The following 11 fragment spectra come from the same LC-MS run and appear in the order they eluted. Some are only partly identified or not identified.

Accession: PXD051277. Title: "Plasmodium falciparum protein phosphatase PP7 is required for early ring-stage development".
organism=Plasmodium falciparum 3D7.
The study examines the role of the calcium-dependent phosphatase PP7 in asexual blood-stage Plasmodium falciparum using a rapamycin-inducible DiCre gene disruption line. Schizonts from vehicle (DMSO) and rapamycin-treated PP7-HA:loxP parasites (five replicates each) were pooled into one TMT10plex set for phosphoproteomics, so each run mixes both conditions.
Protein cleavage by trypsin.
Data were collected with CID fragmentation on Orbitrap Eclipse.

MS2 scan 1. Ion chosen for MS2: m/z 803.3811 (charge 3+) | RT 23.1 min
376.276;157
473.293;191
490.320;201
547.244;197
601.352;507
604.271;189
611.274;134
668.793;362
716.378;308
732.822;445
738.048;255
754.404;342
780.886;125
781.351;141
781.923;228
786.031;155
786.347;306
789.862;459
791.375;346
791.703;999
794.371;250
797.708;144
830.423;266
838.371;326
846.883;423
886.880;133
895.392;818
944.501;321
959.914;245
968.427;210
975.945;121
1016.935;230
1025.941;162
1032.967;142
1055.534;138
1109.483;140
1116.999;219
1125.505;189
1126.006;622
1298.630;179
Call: [+229.1629]-NNAQQGAQQEQPNNENK[+229.1629] and a calcium ion in place of two protons (+37.947 Da), position not fixed by the fragments
Match probability: 40%
Other possibilities: none found
Peak labels:
- 376.276: y1
- 473.293: y2-17
- 490.320: y2
- 601.352: y3-18
- 611.274: y8-18(2+)
- 716.378: y4-17
- 797.708: prec-17(3+)
- 830.423: y5-17
- 944.501: y6
- 975.945: y15(2+)
- 1032.967: y16(2+)
- 1055.534: y7-17

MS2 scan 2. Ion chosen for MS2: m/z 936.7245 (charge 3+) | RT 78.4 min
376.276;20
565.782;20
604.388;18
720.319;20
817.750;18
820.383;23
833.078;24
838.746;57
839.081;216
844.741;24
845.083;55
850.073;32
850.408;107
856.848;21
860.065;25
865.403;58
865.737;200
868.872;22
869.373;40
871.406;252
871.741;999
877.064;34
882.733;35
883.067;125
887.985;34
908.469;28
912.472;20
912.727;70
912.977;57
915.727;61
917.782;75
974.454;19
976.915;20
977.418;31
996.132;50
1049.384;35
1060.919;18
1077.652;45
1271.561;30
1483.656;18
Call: [+229.1629]-TM[+15.9949]C[+57.0215]NINYEGAT[+79.9663]RS[+79.9663]FS[+79.9663]NTK[+229.1629]
Match probability: 50%
Other possibilities: [+229.1629]-TM[+15.9949]C[+57.0215]NINYEGAT[+79.9663]RS[+79.9663]FSNT[+79.9663]K[+229.1629] - 25%; [+229.1629]-TM[+15.9949]C[+57.0215]NINYEGAT[+79.9663]RSFS[+79.9663]NT[+79.9663]K[+229.1629] - 10%
Positional isomers that this scan does not fully resolve.
Peak labels, assuming the first:
- 376.276: y1
- 565.782: y7-98(2+)
- 720.319: y10-98(2+)
- 865.403: b5
- 868.872: b12(2+)
- 869.373: b12(2+) 13C
- 974.454: y6-98
- 976.915: b14-98(2+)
- 977.418: b14-98(2+) 13C
- 1271.561: b8

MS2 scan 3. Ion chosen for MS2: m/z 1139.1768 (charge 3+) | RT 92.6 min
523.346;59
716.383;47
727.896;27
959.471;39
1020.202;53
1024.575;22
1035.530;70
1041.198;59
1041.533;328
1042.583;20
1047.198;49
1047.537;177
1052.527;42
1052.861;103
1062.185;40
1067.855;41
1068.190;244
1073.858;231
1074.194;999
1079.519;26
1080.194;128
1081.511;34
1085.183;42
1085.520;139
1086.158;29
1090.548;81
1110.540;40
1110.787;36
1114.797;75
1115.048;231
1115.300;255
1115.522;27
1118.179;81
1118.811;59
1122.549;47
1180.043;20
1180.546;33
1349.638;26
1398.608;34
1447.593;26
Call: [+229.1629]-LRNNS[+79.9663]LDINS[+79.9663]GES[+79.9663]DK[+229.1629]DM[+15.9949]SSDFK[+229.1629]
Match probability: 50%
Other possibilities: none found
Peak labels:
- 523.346: y2
- 716.383: y8(2+)
- 959.471: y6
- 1024.575: b7-98
- 1122.549: b7
- 1180.043: b16-98(2+)
- 1180.546: b16-98(2+) 13C

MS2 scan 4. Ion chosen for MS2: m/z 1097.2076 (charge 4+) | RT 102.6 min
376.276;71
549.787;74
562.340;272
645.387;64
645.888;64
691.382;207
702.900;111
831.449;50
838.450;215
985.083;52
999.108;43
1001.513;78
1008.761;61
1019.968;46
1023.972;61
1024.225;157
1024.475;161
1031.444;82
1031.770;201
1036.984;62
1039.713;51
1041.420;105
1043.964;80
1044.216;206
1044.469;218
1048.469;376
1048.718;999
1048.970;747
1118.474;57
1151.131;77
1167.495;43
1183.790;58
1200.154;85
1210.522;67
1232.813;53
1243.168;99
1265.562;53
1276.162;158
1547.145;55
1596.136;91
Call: [+229.1629]-DK[+229.1629]DK[+229.1629]DDEQS[+79.9663]EDS[+79.9663]NYDEC[+57.0215]EAS[+79.9663]PYFEGEK[+229.1629]
Match probability: 70%
Other possibilities: [+229.1629]-DK[+229.1629]DK[+229.1629]DDEQS[+79.9663]EDSNY[+79.9663]DEC[+57.0215]EAS[+79.9663]PYFEGEK[+229.1629] - 10%
Positional isomers that this scan does not fully resolve.
Peak labels, assuming the first:
- 376.276: y1
- 549.787: y7(2+)
- 562.340: y3
- 645.387: b5(2+)
- 645.888: b5(2+) 13C
- 691.382: y4
- 702.900: b6(2+)
- 831.449: b8(2+)
- 838.450: y5
- 1001.513: y6
- 1036.984: b11(2+)
- 1265.562: y8

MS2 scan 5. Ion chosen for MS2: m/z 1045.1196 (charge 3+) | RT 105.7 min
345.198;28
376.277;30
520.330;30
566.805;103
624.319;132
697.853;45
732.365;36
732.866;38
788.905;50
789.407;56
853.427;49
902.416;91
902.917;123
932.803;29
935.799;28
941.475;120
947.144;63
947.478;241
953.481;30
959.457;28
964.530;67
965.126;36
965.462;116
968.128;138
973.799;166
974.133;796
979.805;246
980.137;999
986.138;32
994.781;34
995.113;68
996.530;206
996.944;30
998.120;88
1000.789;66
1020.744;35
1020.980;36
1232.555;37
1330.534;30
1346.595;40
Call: [+229.1629]-DSNK[+229.1629]NDDFS[+79.9663]LEST[+79.9663]S[+79.9663]NNFGSK[+229.1629]
Match probability: 30%
Other possibilities: [+229.1629]-DSNK[+229.1629]NDDFS[+79.9663]LES[+79.9663]TS[+79.9663]NNFGSK[+229.1629] - 30%; [+229.1629]-DSNK[+229.1629]NDDFS[+79.9663]LESTS[+79.9663]NNFGS[+79.9663]K[+229.1629] - 10%; [+229.1629]-DSNK[+229.1629]NDDFS[+79.9663]LES[+79.9663]T[+79.9663]SNNFGSK[+229.1629] - 10%
Positional isomers that this scan does not fully resolve.
Peak labels, assuming the first:
- 345.198: b1
- 376.277: y1
- 520.330: y3
- 566.805: b6(2+)
- 624.319: b7(2+)
- 697.853: b8(2+)
- 732.365: b9-98(2+)
- 732.866: b9-98(2+) 13C
- 788.905: b10-98(2+)
- 789.407: b10-98(2+) 13C
- 853.427: b11-98(2+)
- 902.416: b11(2+)
- 902.917: b11(2+) 13C
- 1232.555: y9-98
- 1330.534: y9

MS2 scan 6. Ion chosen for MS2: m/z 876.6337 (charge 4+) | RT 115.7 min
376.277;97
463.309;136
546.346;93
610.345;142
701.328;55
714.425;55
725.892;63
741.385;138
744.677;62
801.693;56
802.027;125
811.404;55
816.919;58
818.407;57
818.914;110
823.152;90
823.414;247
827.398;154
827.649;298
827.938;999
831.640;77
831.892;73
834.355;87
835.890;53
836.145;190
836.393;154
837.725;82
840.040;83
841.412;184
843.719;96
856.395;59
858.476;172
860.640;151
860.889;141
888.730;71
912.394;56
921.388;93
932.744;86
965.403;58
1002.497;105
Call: [+229.1629]-LEEIIEENES[+79.9663]HTERT[+79.9663]EGDNFMM[+15.9949]SK[+229.1629] selected as M+1
Match probability: 35%
Other possibilities: [+229.1629]-LEEIIEENESHT[+79.9663]ERT[+79.9663]EGDNFMM[+15.9949]SK[+229.1629] selected as M+1 - 25%; [+229.1629]-LEEIIEEN[+0.9840]ES[+79.9663]HTERT[+79.9663]EGDNFMM[+15.9949]SK[+229.1629] - 10%; [+229.1629]-LEEIIEENES[+79.9663]HT[+79.9663]ERTEGDNFMM[+15.9949]SK[+229.1629] selected as M+1 - 10%
Peak labels, assuming the first:
- 376.277: y1
- 463.309: y2
- 546.346: y3-64
- 610.345: y3
- 714.425: b4
- 741.385: y4
- 818.407: b12-98(2+)
- 818.914: b12-98(2+) 13C
- 834.355: b18(3+)
- 836.393: y12-98(2+)
- 921.388: b20(3+)
- 1002.497: y6

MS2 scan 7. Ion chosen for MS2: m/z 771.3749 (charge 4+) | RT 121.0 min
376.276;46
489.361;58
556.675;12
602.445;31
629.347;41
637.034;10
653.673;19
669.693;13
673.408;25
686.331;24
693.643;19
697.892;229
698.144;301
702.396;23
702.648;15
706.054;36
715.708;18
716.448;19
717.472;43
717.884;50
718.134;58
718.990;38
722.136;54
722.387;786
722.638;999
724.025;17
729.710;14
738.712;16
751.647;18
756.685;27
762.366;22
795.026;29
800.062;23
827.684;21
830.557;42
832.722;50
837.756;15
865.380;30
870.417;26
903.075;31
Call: [+229.1629]-EAGAALS[+79.9663]S[+79.9663]GS[+79.9663]DHVK[+229.1629]EDIDILK[+229.1629]
Match probability: 80%
Other possibilities: none found
Peak labels:
- 376.276: y1
- 489.361: y2
- 556.675: y10(3+)
- 602.445: y3
- 629.347: b5
- 669.693: y13(3+)
- 716.448: y8(2+)
- 717.472: y4
- 751.647: b16(3+)
- 827.684: b18(3+)
- 830.557: y5
- 865.380: b19(3+)
- 903.075: b20(3+)

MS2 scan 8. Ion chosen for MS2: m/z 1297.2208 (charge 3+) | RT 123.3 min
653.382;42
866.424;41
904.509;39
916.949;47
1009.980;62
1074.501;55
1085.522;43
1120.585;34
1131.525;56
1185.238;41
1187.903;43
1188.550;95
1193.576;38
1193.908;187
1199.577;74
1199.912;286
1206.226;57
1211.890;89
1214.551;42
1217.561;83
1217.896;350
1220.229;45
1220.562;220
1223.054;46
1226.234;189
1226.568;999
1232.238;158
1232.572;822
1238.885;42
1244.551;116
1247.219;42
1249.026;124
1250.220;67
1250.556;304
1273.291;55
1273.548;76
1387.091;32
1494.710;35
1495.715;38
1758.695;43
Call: [+229.1629]-NTPSNYTLNMEHVTGEENNS[+79.9663]FTS[+79.9663]S[+79.9663]LYNK[+229.1629]
Match probability: 10%
Other possibilities: [+229.1629]-NTPSNYTLNMEHVTGEENNSFT[+79.9663]S[+79.9663]S[+79.9663]LYNK[+229.1629] - 5%; [+229.1629]-NTPSNYTLNMEHVTGEENNS[+79.9663]FT[+79.9663]S[+79.9663]SLYNK[+229.1629] - 5%; [+229.1629]-NTPSNYTLNMEHVTGEENNS[+79.9663]FT[+79.9663]SS[+79.9663]LYNK[+229.1629] - 5%
Positional isomers that this scan does not fully resolve.
Peak labels, assuming the first:
- 653.382: y3
- 1120.585: b8
- 1387.091: b22-17(2+)
- 1494.710: b11
- 1495.715: b11 13C

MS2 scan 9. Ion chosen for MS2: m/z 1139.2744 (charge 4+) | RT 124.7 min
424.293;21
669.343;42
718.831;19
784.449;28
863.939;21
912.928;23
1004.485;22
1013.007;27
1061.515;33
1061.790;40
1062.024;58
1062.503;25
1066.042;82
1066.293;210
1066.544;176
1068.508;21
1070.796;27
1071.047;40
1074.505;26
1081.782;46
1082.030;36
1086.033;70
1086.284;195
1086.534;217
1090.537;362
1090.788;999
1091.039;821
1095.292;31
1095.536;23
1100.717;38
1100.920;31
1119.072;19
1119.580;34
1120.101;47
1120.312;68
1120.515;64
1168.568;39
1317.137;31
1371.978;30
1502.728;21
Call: [+229.1629]-DS[+79.9663]SNYK[+229.1629]SDEFLS[+79.9663]LDNS[+79.9663]EIEDQYISNDNK[+229.1629]K[+229.1629]
Match probability: 15%
Other possibilities: [+229.1629]-DSS[+79.9663]NYK[+229.1629]SDEFLS[+79.9663]LDNS[+79.9663]EIEDQYISNDNK[+229.1629]K[+229.1629] - 10%; [+229.1629]-DSSNYK[+229.1629]S[+79.9663]DEFLS[+79.9663]LDNS[+79.9663]EIEDQYISNDNK[+229.1629]K[+229.1629] - 10%
Positional isomers that this scan does not fully resolve.
Peak labels, assuming the first:
- 424.293: y3(2+)
- 669.343: b8-98(2+)
- 784.449: y9(2+)
- 863.939: b11-98(2+)
- 912.928: b11(2+)
- 1119.072: y15-98(2+)
- 1119.580: y15-98(2+) 13C

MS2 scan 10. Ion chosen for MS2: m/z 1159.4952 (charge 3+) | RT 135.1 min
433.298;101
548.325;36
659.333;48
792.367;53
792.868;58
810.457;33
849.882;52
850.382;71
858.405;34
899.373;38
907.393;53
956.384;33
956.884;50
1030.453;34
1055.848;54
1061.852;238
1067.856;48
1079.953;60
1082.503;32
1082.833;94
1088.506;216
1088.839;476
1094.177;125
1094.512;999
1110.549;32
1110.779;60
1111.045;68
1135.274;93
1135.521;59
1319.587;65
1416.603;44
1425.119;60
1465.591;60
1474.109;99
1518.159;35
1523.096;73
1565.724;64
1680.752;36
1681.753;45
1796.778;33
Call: [+229.1629]-DNINFQRS[+79.9663]MS[+79.9663]VDDFVNNNS[+79.9663]YVDGK[+229.1629]
Match probability: 70%
Other possibilities: none found
Peak labels:
- 433.298: y2
- 548.325: y3
- 659.333: b9-98(2+)
- 792.367: b11-98(2+)
- 792.868: b11-98(2+) 13C
- 810.457: y5
- 849.882: b12-98(2+)
- 850.382: b12-98(2+) 13C
- 907.393: b13-98(2+)
- 956.384: b13(2+)
- 956.884: b13(2+) 13C
- 1319.587: y9
- 1565.724: y11
- 1680.752: y12
- 1681.753: y12 13C

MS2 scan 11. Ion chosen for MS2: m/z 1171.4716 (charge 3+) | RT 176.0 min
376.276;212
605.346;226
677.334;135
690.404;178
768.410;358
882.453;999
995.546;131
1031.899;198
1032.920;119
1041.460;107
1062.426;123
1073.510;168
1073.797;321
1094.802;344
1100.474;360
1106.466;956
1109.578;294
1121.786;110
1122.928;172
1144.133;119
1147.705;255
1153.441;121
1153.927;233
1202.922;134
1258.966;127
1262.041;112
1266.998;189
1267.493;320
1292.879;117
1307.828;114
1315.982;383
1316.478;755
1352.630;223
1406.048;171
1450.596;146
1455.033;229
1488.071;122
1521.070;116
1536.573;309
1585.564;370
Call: [+229.1629]-AFLEYGDDT[+79.9663]ES[+79.9663]DNS[+79.9663]FNENINYNDK[+229.1629]
Match probability: 60%
Other possibilities: [+229.1629]-AFLEY[+79.9663]GDDTES[+79.9663]DNS[+79.9663]FNENINYNDK[+229.1629] - 20%; [+229.1629]-AFLEY[+79.9663]GDDT[+79.9663]ESDNS[+79.9663]FNENINYNDK[+229.1629] - 5%
Positional isomers that this scan does not fully resolve.
Peak labels, assuming the first:
- 376.276: y1
- 605.346: y3
- 690.404: b4
- 768.410: y4
- 882.453: y5
- 995.546: y6
- 1031.899: y14(2+)
- 1109.578: y7
- 1352.630: b10-98
- 1450.596: b10